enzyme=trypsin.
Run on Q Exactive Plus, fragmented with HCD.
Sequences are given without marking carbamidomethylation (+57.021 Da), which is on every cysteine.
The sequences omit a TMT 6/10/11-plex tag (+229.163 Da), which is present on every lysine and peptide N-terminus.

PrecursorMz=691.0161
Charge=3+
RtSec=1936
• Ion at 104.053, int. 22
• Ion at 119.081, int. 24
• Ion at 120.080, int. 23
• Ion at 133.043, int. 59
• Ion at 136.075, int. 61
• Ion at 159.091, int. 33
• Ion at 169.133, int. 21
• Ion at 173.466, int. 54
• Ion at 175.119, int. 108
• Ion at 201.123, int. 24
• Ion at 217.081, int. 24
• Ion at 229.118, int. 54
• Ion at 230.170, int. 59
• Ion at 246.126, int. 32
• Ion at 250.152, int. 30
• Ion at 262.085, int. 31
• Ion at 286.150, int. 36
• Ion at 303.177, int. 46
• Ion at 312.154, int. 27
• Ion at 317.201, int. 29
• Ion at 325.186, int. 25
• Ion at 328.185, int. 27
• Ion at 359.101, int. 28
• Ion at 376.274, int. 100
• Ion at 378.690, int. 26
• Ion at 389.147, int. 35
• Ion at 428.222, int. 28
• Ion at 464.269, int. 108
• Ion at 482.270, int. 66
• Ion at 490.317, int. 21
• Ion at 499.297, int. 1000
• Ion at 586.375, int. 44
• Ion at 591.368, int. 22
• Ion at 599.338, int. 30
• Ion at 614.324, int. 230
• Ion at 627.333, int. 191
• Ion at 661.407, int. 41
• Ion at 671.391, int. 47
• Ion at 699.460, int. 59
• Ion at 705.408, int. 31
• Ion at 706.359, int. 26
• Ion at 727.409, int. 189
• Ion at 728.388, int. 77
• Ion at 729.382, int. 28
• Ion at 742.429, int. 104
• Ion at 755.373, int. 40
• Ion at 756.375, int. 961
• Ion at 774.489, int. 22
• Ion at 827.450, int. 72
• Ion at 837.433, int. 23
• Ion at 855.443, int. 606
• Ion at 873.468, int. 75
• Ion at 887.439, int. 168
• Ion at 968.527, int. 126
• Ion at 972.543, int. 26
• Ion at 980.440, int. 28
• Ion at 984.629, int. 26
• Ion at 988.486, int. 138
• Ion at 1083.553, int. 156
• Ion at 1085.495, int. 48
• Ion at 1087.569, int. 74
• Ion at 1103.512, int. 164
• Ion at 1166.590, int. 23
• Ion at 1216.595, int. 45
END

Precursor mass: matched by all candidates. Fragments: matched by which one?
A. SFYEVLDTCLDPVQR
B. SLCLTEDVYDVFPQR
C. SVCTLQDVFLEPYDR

A; SFYEVLDTCLDPVQR. b and y ions that find a matching peak: 17 for A, 3 for B and 2 for C.

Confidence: high, 99%
Peak assignments: immonium F (120.080); immonium C(cam) (133.043); immonium Y (136.075); y1 (175.119); internal-EV-CO (201.123); internal-DT (217.081); internal-EV (229.118); whole tag (230.170); y4 2+ (250.152); internal-TC (262.085); y2-NH3 (286.150); y2 (303.177); internal-DPV (312.154); b1 (317.201); internal-PVQ (325.186); internal-VLD (328.185); internal-CLD (389.147); b2 (464.269); y4-NH3 (482.270); y4 (499.297); a3 (599.338); y5 (614.324); b3 (627.333); y6 (727.409); b4 (756.375); a5 (827.450); b5-H2O (837.433); b5 (855.443); y7 (887.439); b6 (968.527); y8 (988.486); b7 (1083.553); y9-H2O (1085.495); y9 (1103.512); b8-H2O (1166.590); y10 (1216.595)